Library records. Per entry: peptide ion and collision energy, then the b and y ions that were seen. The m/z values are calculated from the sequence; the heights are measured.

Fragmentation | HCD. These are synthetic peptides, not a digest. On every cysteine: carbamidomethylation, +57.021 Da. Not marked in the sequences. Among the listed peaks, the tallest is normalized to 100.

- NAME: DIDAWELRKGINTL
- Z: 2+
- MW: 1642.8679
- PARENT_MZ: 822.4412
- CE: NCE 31
m/z  Relative intensity  Ion
132.102  6  y1
229.118  43  b2
233.150  18  y2
344.145  100  b3
415.182  48  b4
592.807  6  b10^2+
601.262  7  b5
615.354  25  y10^2+
645.393  17  y6
649.349  12  b11^2+
650.872  84  y11^2+
706.370  22  b12^2+
708.386  41  y12^2+
730.304  11  b6
756.894  14  b13^2+
764.928  23  y13^2+
801.494  27  y7
843.388  7  b7
914.578  35  y8
999.489  22  b8
1043.621  69  y9
1127.584  19  b9
1229.700  53  y10
1297.690  13  b11
1300.737  20  y11
1415.764  33  y12
$$$$

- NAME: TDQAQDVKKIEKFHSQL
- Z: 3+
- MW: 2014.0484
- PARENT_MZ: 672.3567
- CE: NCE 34
m/z  Relative intensity  Ion
132.102  20  y1
217.082  100  b2
260.160  16  y2
345.140  51  b3
347.193  20  y3
416.178  21  b4
484.251  54  y4
631.320  31  y5
678.904  27  y11^2+
736.417  26  y12^2+
759.415  34  y6
800.446  29  y13^2+
835.965  96  y14^2+
878.455  19  b15^2+
888.457  45  y7
899.994  31  y15^2+
957.508  38  y16^2+
1001.541  41  y8
1127.605  13  b10
1129.636  46  y9
1257.731  23  y10
1356.800  15  y11
$$$$

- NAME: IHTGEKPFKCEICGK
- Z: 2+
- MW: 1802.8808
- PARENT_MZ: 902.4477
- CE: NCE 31
m/z  Relative intensity  Ion
204.134  17  y2
251.150  100  b2
352.198  35  b3
364.165  69  y3
477.249  25  y4
538.262  37  b5
606.292  9  y5
666.357  34  b6
766.322  17  y6
777.376  77  y13^2+
800.884  25  b13^2+
845.906  61  y14^2+
894.417  19  y7
1038.573  10  b9
1138.538  79  y9
1266.633  21  y10
1327.646  12  b11
1440.730  26  b12
1452.697  31  y12
1553.745  44  y13
$$$$

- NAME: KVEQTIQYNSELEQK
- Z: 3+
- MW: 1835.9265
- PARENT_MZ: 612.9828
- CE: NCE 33
m/z  Relative intensity  Ion
147.113  16  y1
228.171  3  b2
275.171  30  y2
293.663  6  b5^2+
350.205  4  b6^2+
404.214  25  y3
485.272  18  b4
517.298  51  y4
586.320  100  b5
646.341  24  y5
699.404  61  b6
733.373  67  y6
827.462  48  b7
847.416  54  y7
990.525  5  b8
1010.479  55  y8
1138.537  18  y9
$$$$

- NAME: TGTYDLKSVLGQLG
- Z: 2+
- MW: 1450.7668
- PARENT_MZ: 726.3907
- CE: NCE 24
m/z  Relative intensity  Ion
159.076  7  b2
189.123  50  y2
260.124  16  b3
317.182  7  y3
374.203  21  y4
423.187  4  b4
487.287  15  y5
538.214  13  b5
539.793  6  b10^2+
568.303  6  b11^2+
586.356  2  y6
596.832  2  y11^2+
632.333  100  b12^2+
647.356  3  y12^2+
651.298  15  b6
673.388  4  y7
688.875  53  b13^2+
779.393  6  b7
801.483  13  y8
866.425  4  b8
914.567  9  y9
965.494  18  b9
1029.594  13  y10
1078.578  45  b10
1135.599  14  b11
1192.657  9  y11
1263.658  41  b12
1293.705  2  y12
$$$$

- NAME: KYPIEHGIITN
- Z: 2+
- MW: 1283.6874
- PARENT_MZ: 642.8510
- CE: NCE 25
m/z  Relative intensity  Ion
133.061  12  y1
234.108  40  y2
292.166  31  b2
347.193  12  y3
413.216  5  b7^2+
469.758  18  b8^2+
497.272  6  y9^2+
502.302  4  b4
517.298  3  y5
526.300  25  b9^2+
576.824  47  b10^2+
578.803  6  y10^2+
631.345  7  b5
654.357  8  y6
768.404  9  b6
783.400  6  y7
938.509  29  b8
993.536  100  y9
1051.594  47  b9
1152.641  4  b10
1156.600  20  y10
$$$$

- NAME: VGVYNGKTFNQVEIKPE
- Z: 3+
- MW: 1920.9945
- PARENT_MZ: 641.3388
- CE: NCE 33
m/z  Relative intensity  Ion
148.060  9  y1
157.097  20  b2
245.113  100  y2
256.166  19  b3
373.208  29  y3
486.292  8  y4
533.272  2  b5
540.777  2  b10^2+
590.293  3  b6
602.814  4  y10^2+
604.807  3  b11^2+
615.335  16  y5
666.862  2  y11^2+
695.372  7  y12^2+
714.403  11  y6
718.388  2  b7
718.862  1  b13^2+
752.394  11  y13^2+
775.404  3  b14^2+
819.436  2  b8
833.925  12  y14^2+
842.462  4  y7
883.460  4  y15^2+
911.970  8  y16^2+
956.505  5  y8
966.504  2  b9
1103.573  3  y9
1204.621  4  y10
1208.606  2  b11
1389.737  1  y12
$$$$

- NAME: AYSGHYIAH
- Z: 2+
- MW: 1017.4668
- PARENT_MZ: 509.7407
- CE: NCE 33
m/z  Relative intensity  Ion
156.077  100  y1
227.114  25  y2
235.108  19  b2
320.664  21  y5^2+
322.140  4  b3
340.198  12  y3
349.174  9  y6^2+
392.690  25  y7^2+
474.222  24  y8^2+
503.261  21  y4
516.220  9  b5
640.320  9  y5
679.283  19  b6
697.342  13  y6
784.374  42  y7
792.367  16  b7
863.405  9  b8
$$$$

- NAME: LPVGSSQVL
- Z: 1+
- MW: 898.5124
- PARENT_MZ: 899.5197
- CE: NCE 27
m/z  Relative intensity  Ion
211.144  5  b2
310.213  4  b3
359.229  2  y3
367.234  6  b4
454.266  14  b5
533.293  1  y5
541.298  11  b6
590.314  10  y6
669.357  47  b7
689.383  4  y7
768.425  100  b8
786.436  29  y8
$$$$

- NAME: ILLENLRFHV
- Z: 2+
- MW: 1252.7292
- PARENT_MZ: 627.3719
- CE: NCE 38
m/z  Relative intensity  Ion
227.175  59  b2
255.145  20  y2
340.259  4  b3
402.214  6  y3
457.746  6  y7^2+
514.288  8  y8^2+
558.315  10  y4
671.399  10  y5
785.442  45  y6
852.530  11  b7
914.484  67  y7
1027.568  100  y8
1140.652  31  y9
$$$$